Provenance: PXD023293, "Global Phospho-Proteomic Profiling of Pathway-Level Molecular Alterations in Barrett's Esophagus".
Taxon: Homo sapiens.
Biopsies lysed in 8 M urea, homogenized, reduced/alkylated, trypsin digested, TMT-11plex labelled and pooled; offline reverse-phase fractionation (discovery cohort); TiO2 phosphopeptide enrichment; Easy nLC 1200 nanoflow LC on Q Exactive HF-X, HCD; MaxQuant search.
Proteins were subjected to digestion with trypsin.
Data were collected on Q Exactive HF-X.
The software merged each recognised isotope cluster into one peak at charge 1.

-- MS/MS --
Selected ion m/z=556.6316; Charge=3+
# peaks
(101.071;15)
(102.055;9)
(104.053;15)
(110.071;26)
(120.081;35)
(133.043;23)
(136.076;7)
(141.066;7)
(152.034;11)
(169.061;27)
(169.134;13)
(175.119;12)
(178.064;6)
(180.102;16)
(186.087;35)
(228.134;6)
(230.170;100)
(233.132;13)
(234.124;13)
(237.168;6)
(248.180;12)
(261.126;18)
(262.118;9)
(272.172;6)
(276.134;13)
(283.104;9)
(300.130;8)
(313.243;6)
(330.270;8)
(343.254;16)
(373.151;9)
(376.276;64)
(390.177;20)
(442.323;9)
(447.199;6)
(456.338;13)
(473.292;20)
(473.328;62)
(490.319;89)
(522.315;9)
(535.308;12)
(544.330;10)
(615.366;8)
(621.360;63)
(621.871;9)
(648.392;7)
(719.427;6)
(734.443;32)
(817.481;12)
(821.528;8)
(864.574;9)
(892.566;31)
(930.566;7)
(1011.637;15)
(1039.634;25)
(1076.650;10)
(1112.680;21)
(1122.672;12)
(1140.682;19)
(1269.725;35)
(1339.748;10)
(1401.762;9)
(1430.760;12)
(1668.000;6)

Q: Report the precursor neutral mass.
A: First m/z − 1.00728, then × 3: 1666.873 Da.

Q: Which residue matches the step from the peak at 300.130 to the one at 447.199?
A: A gap of 147.069 fits phenylalanine (F), residue mass 147.068.

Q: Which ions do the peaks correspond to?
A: 101.071 Imm-Q; 104.053 Imm-M; 120.081 Imm-F; 169.061 b2-NH3; 186.087 b2; 230.170 cleaved tag; 283.104 b3-NH3; 300.130 b3; 376.276 y1; 390.177 int(QNF); 447.199 b4; 473.292 y2-NH3; 490.319 y2; 621.360 y3; 734.443 y4; 817.481 y5-CH4SO; 930.566 y6-CH4SO

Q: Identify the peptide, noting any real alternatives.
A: GQNFQVLM[Oxidation]IMNK[TMT6plex] (very strong, 99%)

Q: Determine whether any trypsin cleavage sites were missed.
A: It has none.

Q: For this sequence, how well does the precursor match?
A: Against the calculated m/z of 556.6319, the error is -0.5 ppm.

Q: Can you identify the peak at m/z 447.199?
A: The signal at m/z 447.199 corresponds to b4, namely the first 4 residues (GQNF), charge 1+.

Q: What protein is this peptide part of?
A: Protein-glutamine gamma-glutamyltransferase E (TGM3, Q08188), residues 35 to 46.